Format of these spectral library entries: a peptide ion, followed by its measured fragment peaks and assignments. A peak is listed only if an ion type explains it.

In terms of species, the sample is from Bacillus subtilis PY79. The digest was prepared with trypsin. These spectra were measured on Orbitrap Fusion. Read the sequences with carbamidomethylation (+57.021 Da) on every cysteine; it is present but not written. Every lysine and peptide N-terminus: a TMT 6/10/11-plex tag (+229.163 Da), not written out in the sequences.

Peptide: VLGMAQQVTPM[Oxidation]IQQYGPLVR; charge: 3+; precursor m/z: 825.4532
* 101.07 [8.8] "Q immonium"
* 136.08 [6.8] "Y immonium"
* 175.12 [14.2] "y1"
* 230.17 [54.6] "intact tag"
* 301.24 [9.1] "a1"
* 329.24 [19.5] "b1"
* 442.32 [16.9] "b2"
* 484.33 [6.9] "y4"
* 499.35 [42.9] "b3"
* 541.35 [17.7] "y5"
* 602.39 [13.0] "a4"
* 630.39 [100.0] "b4"
* 673.43 [7.2] "a5"
* 701.42 [75.7] "b5"
* 704.41 [18.0] "y6"
* 801.49 [7.9] "a6"
* 829.48 [50.7] "b6"
* 832.47 [21.4] "y7"
* 929.55 [9.7] "a7"
* 943.51 [5.0] "y8-NH3"
* 957.54 [42.6] "b7"
* 960.53 [27.4] "y8"
* 1056.61 [11.3] "b8"
* 1073.61 [25.8] "y9"
* 1156.65 [5.7] "y10-CH4SO"
* 1157.65 [17.2] "b9"
* 1253.70 [83.8] "y11-CH4SO"
* 1317.70 [6.1] "y11"
* 1354.75 [19.2] "y12-CH4SO"
Reliability: 99%

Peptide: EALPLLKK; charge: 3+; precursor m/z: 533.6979
* 230.17 [31.4] "intact tag"
* 331.22 [3.9] "a1"
* 359.21 [12.5] "b1"
* 376.28 [19.0] "y1"
* 402.25 [4.0] "a2"
* 430.25 [15.4] "b2"
* 515.34 [3.2] "a3"
* 543.34 [17.9] "b3"
* 603.41 [4.7] "b7-H2O++"
* 612.43 [4.2] "y7-NH3++"
* 733.54 [3.6] "y2"
* 753.47 [3.5] "b5"
* 846.62 [5.3] "y3"
* 866.56 [3.2] "b6"
* 1056.76 [43.8] "y5"
* 1169.84 [3.7] "y6"
* 1240.88 [6.0] "y7"
* 1599.08 [100.0] "precursor"
Reliability: 99%